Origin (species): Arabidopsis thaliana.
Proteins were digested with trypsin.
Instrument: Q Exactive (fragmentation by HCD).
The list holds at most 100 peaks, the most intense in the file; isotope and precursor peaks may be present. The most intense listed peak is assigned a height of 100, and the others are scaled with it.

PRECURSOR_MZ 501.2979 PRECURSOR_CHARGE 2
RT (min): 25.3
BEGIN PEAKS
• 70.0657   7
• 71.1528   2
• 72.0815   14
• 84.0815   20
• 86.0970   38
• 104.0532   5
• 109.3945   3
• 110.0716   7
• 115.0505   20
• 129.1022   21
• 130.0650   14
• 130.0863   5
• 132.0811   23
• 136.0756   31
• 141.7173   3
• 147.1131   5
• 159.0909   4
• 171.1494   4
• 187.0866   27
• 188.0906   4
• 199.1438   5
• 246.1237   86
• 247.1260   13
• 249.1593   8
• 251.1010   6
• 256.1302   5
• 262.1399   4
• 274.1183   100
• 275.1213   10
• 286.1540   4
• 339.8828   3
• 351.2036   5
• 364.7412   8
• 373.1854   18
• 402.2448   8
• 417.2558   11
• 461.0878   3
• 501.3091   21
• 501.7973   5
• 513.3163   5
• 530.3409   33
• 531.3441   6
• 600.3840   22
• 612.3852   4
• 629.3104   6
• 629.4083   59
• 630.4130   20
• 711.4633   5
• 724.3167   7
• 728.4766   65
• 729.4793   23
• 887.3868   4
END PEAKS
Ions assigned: 147.1131: y1; 417.2558: y3; 530.3409: y4; 629.4083: y5; 728.4766: y6; 364.7412: y6^2; 274.1183: b2; 373.1854: b3; 129.1022: y1-18; 130.0863: y1-17; 513.3163: y4-17; 612.3852: y5-17; 246.1237: a2; 171.1494: int(VV-28); 199.1438: int(VV); 286.1540: int(WV); 72.0815: Imm-V; 84.0815: Imm-K-17; 86.0970: Imm-L/I; 159.0909: Imm-W; 247.1260: a2 iso1; 275.1213: b2 iso1; 531.3441: y4 iso1; 630.4130: y5 iso1; 729.4793: y6 iso1
Assignment: SWVVLNRK (99%)
Mods: none
Theoretical neutral mass: 1000.5818 Da
Precursor mass error: -0.6 ppm
Share of listed intensity explained: 69%
Bonds covered: 5 of 7
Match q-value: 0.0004
From protein: Coilin (COIL, Q8RWK8)
Protein positions: 30-37
Taxon: Arabidopsis thaliana
Observed mass: 1000.581 Da